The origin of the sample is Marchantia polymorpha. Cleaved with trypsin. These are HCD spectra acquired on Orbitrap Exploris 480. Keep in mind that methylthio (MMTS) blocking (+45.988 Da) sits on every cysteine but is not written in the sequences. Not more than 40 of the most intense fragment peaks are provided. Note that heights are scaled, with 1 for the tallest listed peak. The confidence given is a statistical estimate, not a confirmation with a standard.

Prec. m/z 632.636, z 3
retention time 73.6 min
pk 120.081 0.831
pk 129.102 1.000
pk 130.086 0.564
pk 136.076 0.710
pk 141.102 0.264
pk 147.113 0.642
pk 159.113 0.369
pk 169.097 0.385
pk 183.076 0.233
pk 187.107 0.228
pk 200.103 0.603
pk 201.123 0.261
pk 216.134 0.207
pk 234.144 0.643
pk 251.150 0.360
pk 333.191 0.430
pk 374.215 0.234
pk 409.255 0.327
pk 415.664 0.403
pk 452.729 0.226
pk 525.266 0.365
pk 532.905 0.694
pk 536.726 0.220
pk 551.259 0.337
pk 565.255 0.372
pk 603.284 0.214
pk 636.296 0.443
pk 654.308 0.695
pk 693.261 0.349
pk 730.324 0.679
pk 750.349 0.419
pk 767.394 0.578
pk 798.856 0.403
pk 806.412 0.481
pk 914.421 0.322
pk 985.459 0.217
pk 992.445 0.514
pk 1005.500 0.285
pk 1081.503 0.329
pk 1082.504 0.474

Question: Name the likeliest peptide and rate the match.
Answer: VSLHGGYYDHIEGSFSK
Conf.: almost certain, 99%

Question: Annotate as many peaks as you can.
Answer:
imm(F)	120.081
y1-H2O	129.102
y1-NH3	130.086
imm(Y)	136.076
y1	147.113
a2	159.113
b2-H2O	169.097
b2	187.107
internal SL	201.123
y2-H2O	216.134
y2	234.144
internal LH	251.150
y8++	452.729
y5	525.266
y14+++	532.905
b10++	565.255
y6-H2O	636.296
y6	654.308
y13++	730.324
y7	767.394
y14++	798.856
b9	992.445
Probably mixed in: VKDAVVTVPAYFNDAQR, 3+, precursor 631.67. Ions: y3 374.215, y5 603.284, y6 750.349, y9 1081.503